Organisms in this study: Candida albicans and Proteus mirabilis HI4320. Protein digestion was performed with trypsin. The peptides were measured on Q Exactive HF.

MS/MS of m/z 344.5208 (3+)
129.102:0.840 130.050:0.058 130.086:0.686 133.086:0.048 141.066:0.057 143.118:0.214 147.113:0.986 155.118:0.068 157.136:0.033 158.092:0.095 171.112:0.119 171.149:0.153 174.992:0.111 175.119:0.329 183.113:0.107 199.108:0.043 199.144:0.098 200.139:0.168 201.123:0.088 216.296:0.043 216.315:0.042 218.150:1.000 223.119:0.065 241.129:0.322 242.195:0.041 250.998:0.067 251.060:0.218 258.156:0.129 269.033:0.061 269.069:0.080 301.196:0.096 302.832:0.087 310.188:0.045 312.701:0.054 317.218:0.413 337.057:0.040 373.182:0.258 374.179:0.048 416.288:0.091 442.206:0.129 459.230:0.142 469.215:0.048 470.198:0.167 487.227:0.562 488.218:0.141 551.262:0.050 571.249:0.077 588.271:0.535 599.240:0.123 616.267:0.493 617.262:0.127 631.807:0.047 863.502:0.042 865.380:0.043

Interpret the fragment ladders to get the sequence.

Given a precursor m/z of 344.5208 and a charge of 3+, the neutral mass equals 1030.541 Da.

Reading from the C-terminal end, the y series starts at water plus a proton (19.018):
y1 147.113: +128.095 = K
y2 218.150: +71.037 = A
y3 317.218: +99.068 = V
y4 416.288: +99.070 = V
Mass difference, last y ion to MH+: 615.26 = an open gap

b ladder (N-terminus first), start = proton (1.007):
b2 258.156: +257.149 = a gap that could be E + K, or R + T
b3 373.182: +115.026 = D
b4 487.227: +114.045 = N
b5 616.267: +129.040 = E

Combined: {257.149}DNEVVAK. These steps give only the mass of each gap.

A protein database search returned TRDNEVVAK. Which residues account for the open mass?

TR weighs 257.149, for the gap of 257.149.
Whole peptide: calculated 1030.541 Da, measured 1030.541.

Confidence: 99%
Matched peaks: 129.102 is y1-H2O, 130.086 is y1-NH3, 143.118 is int VA-CO, 147.113 is y1, 171.112 is int VA, 171.149 is int VV-CO, 199.144 is int VV, 200.139 is y2-H2O, 201.123 is y2-NH3, 218.150 is y2, 241.129 is b2-NH3, 258.156 is b2, 317.218 is y3, 373.182 is b3, 416.288 is y4, 459.230 is a4, 469.215 is b4-H2O, 470.198 is b4-NH3, 487.227 is b4, 588.271 is a5, 599.240 is b5-NH3, 616.267 is b5